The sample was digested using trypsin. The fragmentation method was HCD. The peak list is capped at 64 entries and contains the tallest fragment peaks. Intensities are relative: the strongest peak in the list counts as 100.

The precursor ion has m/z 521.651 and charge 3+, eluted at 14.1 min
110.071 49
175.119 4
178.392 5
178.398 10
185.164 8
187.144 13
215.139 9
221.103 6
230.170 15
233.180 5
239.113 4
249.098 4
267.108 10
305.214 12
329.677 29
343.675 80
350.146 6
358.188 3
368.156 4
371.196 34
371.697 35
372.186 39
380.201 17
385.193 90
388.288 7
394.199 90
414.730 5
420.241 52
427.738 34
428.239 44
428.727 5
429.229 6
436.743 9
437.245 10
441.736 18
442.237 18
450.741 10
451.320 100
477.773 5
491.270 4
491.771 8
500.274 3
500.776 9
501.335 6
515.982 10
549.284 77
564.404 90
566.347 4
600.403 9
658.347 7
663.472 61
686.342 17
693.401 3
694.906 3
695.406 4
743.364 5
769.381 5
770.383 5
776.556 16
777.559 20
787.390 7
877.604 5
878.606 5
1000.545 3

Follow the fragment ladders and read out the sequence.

At charge 3+, a precursor m/z of 521.651 gives a neutral mass of 1561.931 Da.

y ladder (C-terminus first), start = water + proton (19.018):
y1 451.320: +432.302 = K(+304.21)
y2 564.404: +113.084 = L/I
y3 663.472: +99.068 = V
y4 776.556: +113.084 = L/I
y5 877.604: +101.048 = T
The last y ion falls 685.33 short of MH+, which corresponds to a gap of unknown composition

The b series is read from the N-terminus and starts from a proton (1.007):
b1 420.241: +419.234 = D with the terminal +304.21
b2 549.284: +129.043 = E
b3 686.342: +137.058 = H
b4 787.390: +101.048 = T

Peptide: [TMTpro]-DEHTIVIK[TMTpro] | calculated mass: 1561.932 Da. The masses do not tell L from I, so that choice is not read from the ladders.

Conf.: 99%
Annotation:
451.320 → y_1
385.193 → b_4-H2O^2
394.199 → b_4^2
564.404 → y_2
343.675 → b_3^2
549.284 → b_2
663.472 → y_3
420.241 → b_1
110.071 → H immonium
442.237 → b_5-H2O^2 isotope
441.736 → b_5-H2O^2
686.342 → b_3
776.556 → y_4
187.144 → internal TI-CO
305.214 → whole tag
450.741 → b_5^2
267.108 → internal EH
215.139 → internal TI
787.390 → b_4
658.347 → a_3
350.146 → internal EHT-H2O
221.103 → internal HT-H2O
878.606 → y_5 isotope
877.604 → y_5
769.381 → b_4-H2O
368.156 → internal EHT
249.098 → internal EH-H2O
239.113 → internal HT
491.270 → b_6-H2O^2
500.274 → b_6^2